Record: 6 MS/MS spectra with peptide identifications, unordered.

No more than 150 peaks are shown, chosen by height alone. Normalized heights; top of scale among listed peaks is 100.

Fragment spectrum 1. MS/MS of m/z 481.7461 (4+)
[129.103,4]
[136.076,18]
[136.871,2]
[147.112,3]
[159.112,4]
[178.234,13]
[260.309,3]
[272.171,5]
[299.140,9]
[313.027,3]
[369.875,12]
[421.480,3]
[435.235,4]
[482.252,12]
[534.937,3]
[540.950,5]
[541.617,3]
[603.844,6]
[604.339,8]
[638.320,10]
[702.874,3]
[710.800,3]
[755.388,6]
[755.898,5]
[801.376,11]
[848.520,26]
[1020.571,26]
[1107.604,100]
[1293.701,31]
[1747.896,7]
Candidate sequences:
  ASQQSESVSGDHLGLRPR (prob. 0.90)
Precursor error: -0.3 ppm | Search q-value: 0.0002 | Taxon: Trichoplusia ni
Fragment annotation: 272.17 (y(2)), 848.52 (y(7)), 1020.57 (y(9)), 1107.60 (y(10)), 369.88 (y(10) 3+), 603.84 (y(11) 2+), 1293.70 (y(12)), 755.39 (y(14) 2+), 702.87 (y(13)-H2O 2+), 1747.90 (y(16)-H2O)

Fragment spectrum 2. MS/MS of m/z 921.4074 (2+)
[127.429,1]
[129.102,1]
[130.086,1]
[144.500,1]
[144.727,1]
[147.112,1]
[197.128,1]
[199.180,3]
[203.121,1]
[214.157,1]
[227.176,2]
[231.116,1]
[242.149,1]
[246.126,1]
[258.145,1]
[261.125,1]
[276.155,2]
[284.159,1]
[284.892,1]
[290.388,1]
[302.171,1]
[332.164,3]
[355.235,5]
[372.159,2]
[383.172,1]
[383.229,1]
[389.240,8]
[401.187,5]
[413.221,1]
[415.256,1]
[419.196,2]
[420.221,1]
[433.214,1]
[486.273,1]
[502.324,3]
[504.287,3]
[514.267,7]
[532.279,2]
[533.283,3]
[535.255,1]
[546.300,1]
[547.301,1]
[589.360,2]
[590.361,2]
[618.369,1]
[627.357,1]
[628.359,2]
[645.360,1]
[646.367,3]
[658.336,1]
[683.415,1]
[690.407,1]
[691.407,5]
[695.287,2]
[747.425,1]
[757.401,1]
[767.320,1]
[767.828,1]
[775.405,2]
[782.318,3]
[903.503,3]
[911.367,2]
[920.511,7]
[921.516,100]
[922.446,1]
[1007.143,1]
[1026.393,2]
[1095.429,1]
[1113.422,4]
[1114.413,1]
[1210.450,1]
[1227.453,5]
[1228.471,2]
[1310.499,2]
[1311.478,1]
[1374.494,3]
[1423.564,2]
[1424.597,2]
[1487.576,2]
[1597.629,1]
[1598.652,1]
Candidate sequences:
  LIQLM(+15.99)NSDESC(+57.02)DC(+57.02)IK (prob. 0.99)
Precursor error: -0.1 ppm | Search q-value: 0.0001 | Taxon: Trichoplusia ni
Fragment annotation: 147.11 (y(1)), 420.22 (y(3)), 535.26 (y(4)), 695.29 (y(5)), 782.32 (y(6)), 911.37 (y(7)), 1026.39 (y(8)), 1113.42 (y(9)), 1227.45 (y(10)), 1374.49 (y(11)), 1487.58 (y(12)), 227.18 (b(2)), 355.24 (b(3)), 129.10 (y(1)-H2O), 130.09 (y(1)-NH3), 1095.43 (y(9)-H2O), 1210.45 (y(10)-NH3), 1310.50 (y(11)-CH4SO), 1597.63 (y(13)-H2O), 199.18 (a(2))

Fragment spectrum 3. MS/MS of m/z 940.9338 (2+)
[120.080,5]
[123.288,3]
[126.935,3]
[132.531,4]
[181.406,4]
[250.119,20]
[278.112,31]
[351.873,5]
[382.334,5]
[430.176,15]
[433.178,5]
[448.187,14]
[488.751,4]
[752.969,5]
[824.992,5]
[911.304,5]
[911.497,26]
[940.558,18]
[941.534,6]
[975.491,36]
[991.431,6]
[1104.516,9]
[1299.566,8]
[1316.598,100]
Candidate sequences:
  NYSTVPDLNASNNNAMR (prob. 0.90)
Precursor error: +2.5 ppm | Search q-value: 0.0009 | Taxon: Trichoplusia ni
Fragment annotation: 991.43 (y(9)), 1104.52 (y(10)), 1316.60 (y(12)), 278.11 (b(2)), 1299.57 (y(12)-NH3), 448.19 (b(4)-H2O), 250.12 (a(2))

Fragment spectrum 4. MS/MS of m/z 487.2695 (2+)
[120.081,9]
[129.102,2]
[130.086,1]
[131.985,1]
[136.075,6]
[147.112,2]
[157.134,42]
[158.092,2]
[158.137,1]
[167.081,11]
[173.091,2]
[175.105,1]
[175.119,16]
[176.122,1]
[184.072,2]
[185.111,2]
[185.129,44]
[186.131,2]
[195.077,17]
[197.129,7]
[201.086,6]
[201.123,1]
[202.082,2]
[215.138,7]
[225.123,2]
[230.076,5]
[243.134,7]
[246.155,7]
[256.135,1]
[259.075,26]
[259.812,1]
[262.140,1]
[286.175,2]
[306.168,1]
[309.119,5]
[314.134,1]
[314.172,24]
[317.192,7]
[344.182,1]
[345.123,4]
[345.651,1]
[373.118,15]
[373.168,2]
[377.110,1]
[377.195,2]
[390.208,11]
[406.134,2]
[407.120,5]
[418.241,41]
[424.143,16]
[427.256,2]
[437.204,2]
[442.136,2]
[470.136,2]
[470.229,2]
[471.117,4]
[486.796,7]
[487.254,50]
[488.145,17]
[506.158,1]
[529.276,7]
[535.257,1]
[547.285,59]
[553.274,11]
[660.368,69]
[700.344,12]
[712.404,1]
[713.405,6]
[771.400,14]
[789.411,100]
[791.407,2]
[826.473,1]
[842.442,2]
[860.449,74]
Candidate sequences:
  LAELETAAR (prob. 0.99)
Precursor error: +0.4 ppm | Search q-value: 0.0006
Fragment annotation: 175.12 (y(1)), 246.16 (y(2)), 317.19 (y(3)), 418.24 (y(4)), 547.29 (y(5)), 660.37 (y(6)), 789.41 (y(7)), 860.45 (y(8)), 185.13 (b(2)), 314.17 (b(3)), 427.26 (b(4)), 158.09 (y(1)-NH3), 529.28 (y(5)-H2O), 771.40 (y(7)-H2O), 842.44 (y(8)-H2O), 157.13 (a(2)), 286.18 (a(3)), 173.09 (int. TA), 201.09 (int. AE), 215.14 (int. EL-CO), 225.12 (int. EL-H2O), 243.13 (int. EL), 344.18 (int. LET), 158.14 (a(2) isotope), 176.12 (y(1) isotope), 186.13 (b(2) isotope)

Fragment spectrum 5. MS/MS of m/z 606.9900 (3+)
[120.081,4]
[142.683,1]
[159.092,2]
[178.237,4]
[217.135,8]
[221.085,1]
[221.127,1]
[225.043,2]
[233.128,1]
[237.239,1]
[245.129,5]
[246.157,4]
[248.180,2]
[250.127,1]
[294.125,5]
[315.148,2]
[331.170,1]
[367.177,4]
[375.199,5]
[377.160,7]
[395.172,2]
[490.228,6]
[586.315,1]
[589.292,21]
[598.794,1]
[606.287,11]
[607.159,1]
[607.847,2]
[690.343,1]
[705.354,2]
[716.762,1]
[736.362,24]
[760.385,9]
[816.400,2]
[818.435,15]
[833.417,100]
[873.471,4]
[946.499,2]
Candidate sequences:
  FAWQGVALLPFVDEAR (prob. 0.99)
Precursor error: +0.9 ppm | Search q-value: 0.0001 | Taxon: Trichoplusia ni
Fragment annotation: 246.16 (y(2)), 375.20 (y(3)), 490.23 (y(4)), 589.29 (y(5)), 736.36 (y(6)), 833.42 (y(7)), 946.50 (y(8)), 760.39 (b(7)), 873.47 (b(8)), 816.40 (y(7)-NH3), 217.14 (int. PF-CO), 245.13 (int. PF), 315.15 (int. WQ), 120.08 (imm(F)), 159.09 (imm(W))

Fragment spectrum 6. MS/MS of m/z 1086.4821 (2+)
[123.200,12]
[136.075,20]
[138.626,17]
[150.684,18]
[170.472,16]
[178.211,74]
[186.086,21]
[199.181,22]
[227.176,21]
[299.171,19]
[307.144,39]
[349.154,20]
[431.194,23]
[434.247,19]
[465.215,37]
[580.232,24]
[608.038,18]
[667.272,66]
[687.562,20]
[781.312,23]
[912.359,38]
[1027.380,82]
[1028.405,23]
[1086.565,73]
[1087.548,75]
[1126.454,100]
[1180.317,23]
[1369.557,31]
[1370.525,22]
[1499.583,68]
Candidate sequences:
  LLQGYVENEVDMNSDGTC(+57.02)K (prob. 0.99)
Precursor error: -0.7 ppm | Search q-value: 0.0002 | Taxon: Trichoplusia ni
Fragment annotation: 307.14 (y(2)), 465.22 (y(4)), 580.23 (y(5)), 667.27 (y(6)), 781.31 (y(7)), 912.36 (y(8)), 1027.38 (y(9)), 1126.45 (y(10)), 1369.56 (y(12)), 227.18 (b(2)), 199.18 (a(2)), 186.09 (int. QG), 299.17 (int. LQG), 349.15 (int. QGY), 136.08 (imm(Y))

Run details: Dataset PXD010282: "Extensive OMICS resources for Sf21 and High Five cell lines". Organisms in this study: Spodoptera frugiperda and Trichoplusia ni. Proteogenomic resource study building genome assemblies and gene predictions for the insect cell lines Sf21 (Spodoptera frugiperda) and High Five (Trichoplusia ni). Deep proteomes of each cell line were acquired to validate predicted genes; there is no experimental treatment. Cleaved with trypsin. Processing: isotope clusters collapsed and converted to charge 1; other peaks left as measured.